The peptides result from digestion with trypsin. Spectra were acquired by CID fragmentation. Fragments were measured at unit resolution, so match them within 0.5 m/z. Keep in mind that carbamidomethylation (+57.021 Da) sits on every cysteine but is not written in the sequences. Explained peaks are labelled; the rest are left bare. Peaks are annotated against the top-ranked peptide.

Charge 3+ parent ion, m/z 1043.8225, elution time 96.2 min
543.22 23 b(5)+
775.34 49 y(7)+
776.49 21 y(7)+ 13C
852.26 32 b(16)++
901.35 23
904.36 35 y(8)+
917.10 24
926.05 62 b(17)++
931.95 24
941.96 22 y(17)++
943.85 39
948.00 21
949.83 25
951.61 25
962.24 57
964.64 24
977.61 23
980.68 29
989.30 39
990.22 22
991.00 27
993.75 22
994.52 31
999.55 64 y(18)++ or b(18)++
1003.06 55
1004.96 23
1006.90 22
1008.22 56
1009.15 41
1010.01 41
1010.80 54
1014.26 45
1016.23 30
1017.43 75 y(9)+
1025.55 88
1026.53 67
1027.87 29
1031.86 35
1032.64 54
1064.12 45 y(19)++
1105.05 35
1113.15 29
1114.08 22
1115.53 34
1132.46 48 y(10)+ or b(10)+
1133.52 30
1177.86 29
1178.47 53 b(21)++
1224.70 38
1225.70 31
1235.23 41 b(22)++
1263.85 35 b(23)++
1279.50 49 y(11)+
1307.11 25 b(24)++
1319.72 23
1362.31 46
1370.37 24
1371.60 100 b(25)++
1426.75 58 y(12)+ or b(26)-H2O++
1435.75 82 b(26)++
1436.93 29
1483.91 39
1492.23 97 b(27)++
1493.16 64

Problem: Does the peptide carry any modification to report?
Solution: No, none.

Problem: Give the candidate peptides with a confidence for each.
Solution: DKGLEPSEFEDSVAQAFFDLENGSQELK 0.99

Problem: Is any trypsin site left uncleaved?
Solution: Missed sites: 1, after K2.

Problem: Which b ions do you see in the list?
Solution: b5, b16, b17, b21, b22, b23, b24, b25, b26 and b27.

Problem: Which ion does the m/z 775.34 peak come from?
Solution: Peak at m/z 775.34, assigned y(7)+: the last 7 residues (NGSQELK), charge 1+.

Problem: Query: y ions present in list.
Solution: y7, y8, y9, y11, y17 and y19.